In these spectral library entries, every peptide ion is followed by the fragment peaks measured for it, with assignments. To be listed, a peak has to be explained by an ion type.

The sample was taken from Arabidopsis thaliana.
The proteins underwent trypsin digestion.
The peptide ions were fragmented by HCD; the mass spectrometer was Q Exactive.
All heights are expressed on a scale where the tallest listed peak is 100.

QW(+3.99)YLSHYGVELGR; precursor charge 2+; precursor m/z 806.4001
136.08 18 Imm-Y
173.13 3 LS-CO internal
175.12 11 y1
201.12 5 LS internal
225.10 5 SH internal
232.14 9 y2
301.13 26 b2-H2O
302.11 24 b2-NH3
319.14 39 b2
345.22 19 y3
464.19 13 b3-H2O
465.17 20 b3-NH3
465.74 12 y8²⁺
474.27 15 y4
482.20 23 b3
509.26 9 y9²⁺
565.80 5 y10²⁺
573.34 5 y5
577.27 6 b4-H2O
630.36 49 y6
647.33 10 y11²⁺
664.31 4 b5-H2O
665.29 5 b5-NH3
733.85 6 y12-NH3²⁺
742.37 4 y12²⁺
793.42 52 y7
797.39 61 parent-H2O²⁺
797.89 100 parent-NH3²⁺
802.35 7 b6-NH3
930.48 44 y8
965.41 6 b7-NH3
982.45 4 b7
999.50 5 y9-H2O
1017.51 75 y9
1130.59 36 y10
1293.65 35 y11
ID confidence: strong

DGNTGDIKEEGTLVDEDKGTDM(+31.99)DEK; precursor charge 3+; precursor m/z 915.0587
258.14 67 y2-H2O
276.16 100 y2
287.10 26 b3
388.15 34 b4
391.18 17 y3
542.18 13 b6-H2O
543.17 16 b6-NH3
560.19 31 b6
591.23 12 y10-H2O²⁺
600.25 22 y10²⁺
609.26 12 b12²⁺
655.26 13 b7-H2O
656.25 26 b7-NH3
657.74 17 y11²⁺
673.27 15 b7
707.27 18 y12²⁺
819.69 19 y22³⁺
827.29 60 y7
876.71 29 y24³⁺
898.39 13 y16-H2O²⁺
909.04 25 parent-H2O³⁺
909.38 73 parent-NH3³⁺
930.40 17 b9
955.39 29 y8
971.90 23 y17²⁺
1035.95 30 y18²⁺
1059.45 17 b10
1070.41 21 y9
1092.49 27 y19²⁺
1095.48 20 b21²⁺
1116.48 12 b11
1178.51 30 y21²⁺
1199.48 40 y10
1217.53 35 b12
1229.03 15 y22²⁺
1234.51 48 b23²⁺
1296.47 12 y11-H2O
1314.48 68 y11
1330.61 23 b13
1413.55 30 y12
1429.67 18 b14
1544.70 12 b15
1788.76 12 b17
ID confidence: strong